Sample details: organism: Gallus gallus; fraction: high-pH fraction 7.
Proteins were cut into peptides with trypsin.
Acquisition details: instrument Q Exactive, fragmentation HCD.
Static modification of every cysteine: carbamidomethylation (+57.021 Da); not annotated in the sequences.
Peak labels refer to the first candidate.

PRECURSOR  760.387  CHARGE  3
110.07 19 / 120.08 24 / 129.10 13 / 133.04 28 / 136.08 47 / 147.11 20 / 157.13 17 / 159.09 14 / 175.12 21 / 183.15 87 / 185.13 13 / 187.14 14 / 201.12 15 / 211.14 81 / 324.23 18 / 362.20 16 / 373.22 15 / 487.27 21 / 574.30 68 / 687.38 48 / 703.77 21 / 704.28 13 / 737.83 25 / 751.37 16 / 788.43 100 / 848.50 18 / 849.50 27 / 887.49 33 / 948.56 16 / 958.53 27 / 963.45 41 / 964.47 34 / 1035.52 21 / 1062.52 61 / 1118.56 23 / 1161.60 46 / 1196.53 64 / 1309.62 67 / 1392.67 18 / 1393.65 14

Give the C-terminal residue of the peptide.
Residue: arginine (R).

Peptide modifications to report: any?
Affirmative: cyclisation to pyroglutamate on the N-terminus.

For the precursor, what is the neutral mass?
2278.139 Da, i.e. (m/z − 1.00728) × 3.

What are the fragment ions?
175.12 -> y1, 373.22 -> y3, 487.27 -> y4, 574.30 -> y5, 687.38 -> y6, 788.43 -> y7, 887.49 -> y8, 958.53 -> y9, 1118.56 -> y10, 963.45 -> b9, 1062.52 -> b10, 1161.60 -> b11, 1392.67 -> b13, 201.12 -> int LS, 110.07 -> imm. H, 133.04 -> imm. C(cam)

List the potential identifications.
(-17.03)-QINTLSHGEVVCAVTISNPTR (prob. 0.99)

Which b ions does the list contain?
b9, b10, b11 and b13.

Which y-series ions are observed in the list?
y1, y3, y4, y5, y6, y7, y8, y9 and y10.

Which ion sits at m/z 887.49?
At m/z 887.49 the ion is y8, which denotes the last 8 residues (VTISNPTR), charge 1+.

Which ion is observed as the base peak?
The ion y7 accounts for m/z 788.43: the last 7 residues (TISNPTR), charge 1+.